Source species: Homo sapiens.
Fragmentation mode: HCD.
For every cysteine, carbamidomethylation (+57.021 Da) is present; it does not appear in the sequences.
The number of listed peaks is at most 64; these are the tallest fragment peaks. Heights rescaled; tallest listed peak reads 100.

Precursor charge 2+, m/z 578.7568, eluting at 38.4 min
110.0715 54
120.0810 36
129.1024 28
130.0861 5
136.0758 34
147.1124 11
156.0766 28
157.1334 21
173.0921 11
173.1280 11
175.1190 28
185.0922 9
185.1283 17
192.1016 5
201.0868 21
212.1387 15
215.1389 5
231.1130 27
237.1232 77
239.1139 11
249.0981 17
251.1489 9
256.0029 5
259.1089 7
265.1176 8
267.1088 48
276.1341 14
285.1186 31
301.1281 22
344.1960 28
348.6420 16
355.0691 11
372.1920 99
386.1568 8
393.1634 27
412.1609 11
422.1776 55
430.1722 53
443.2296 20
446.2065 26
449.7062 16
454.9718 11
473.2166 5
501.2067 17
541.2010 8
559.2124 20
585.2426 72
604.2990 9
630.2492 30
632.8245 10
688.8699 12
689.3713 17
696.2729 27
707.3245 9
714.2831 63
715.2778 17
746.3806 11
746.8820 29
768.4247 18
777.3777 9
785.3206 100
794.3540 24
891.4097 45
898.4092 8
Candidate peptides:
1. [Gln->pyro-Glu]-QFLAEYHEH, 0.99
Modified residues: cyclisation to pyroglutamate on the N-terminus | Molecular formula: C54H69N13O16 | Theoretical neutral mass: 1155.4985 Da | Error: +0.5 ppm | Share of listed intensity explained: 64% | Neutral mass: 1155.499 Da | Stretches of unproven order: Q1-F2
Explained peaks: 156.0766 [y1]; 285.1186 [y2]; 422.1776 [y3]; 585.2426 [y4]; 714.2831 [y5]; 785.3206 [y6]; 393.1634 [y6²⁺]; 898.4092 [y7]; 449.7062 [y7²⁺]; 259.1089 [b2]; 372.1920 [b3]; 443.2296 [b4]; 267.1088 [y2-H2O]; 696.2729 [y5-H2O]; 348.6420 [y5-H2O²⁺]; 231.1130 [a2]; 344.1960 [a3]; 157.1334 [LA-CO internal]; 173.0921 [AE-CO internal]; 185.1283 [LA internal]; 201.0868 [AE internal]; 301.1281 [YH internal]; 412.1609 [EYH-H2O internal]; 430.1722 [EYH internal]; 501.2067 [AEYH internal]; 559.2124 [EYHE internal]; 110.0715 [H immonium]; 120.0810 [F immonium]; 136.0758 [Y immonium]